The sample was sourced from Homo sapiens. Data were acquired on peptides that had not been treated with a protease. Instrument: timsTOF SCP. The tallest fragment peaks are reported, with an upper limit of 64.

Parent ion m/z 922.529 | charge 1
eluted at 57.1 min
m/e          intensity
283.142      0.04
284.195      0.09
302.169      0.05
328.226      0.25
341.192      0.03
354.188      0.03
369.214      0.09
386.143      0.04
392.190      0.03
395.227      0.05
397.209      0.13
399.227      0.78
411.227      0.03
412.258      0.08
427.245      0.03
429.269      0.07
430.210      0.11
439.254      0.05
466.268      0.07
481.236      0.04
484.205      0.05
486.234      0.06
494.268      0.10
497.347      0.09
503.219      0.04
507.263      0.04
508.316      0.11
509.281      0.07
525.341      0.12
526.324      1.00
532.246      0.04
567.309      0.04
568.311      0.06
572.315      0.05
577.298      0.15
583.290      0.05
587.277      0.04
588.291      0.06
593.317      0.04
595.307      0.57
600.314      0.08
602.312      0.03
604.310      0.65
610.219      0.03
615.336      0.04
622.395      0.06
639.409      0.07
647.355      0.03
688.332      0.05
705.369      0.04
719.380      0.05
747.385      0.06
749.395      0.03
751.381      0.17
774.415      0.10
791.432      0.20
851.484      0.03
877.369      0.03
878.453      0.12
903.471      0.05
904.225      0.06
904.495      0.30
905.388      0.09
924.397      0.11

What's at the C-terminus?
Leucine or isoleucine, written L/I.

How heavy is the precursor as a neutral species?
In daltons, 921.522, from (m/z − 1.00728) × 1.

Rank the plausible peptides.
{"APDIPTPVL": "firm, 99%"}

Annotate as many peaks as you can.
y3: 328.226
a4: 369.214
int PTPV: 395.227
b4: 397.209
y4: 429.269
a5: 466.268
b5: 494.268
y5-H2O: 508.316
y5: 526.324
a6: 567.309
b6-H2O: 577.298
b6: 595.307
y6: 639.409
b8: 791.432
y8: 851.484
parent-H2O: 904.495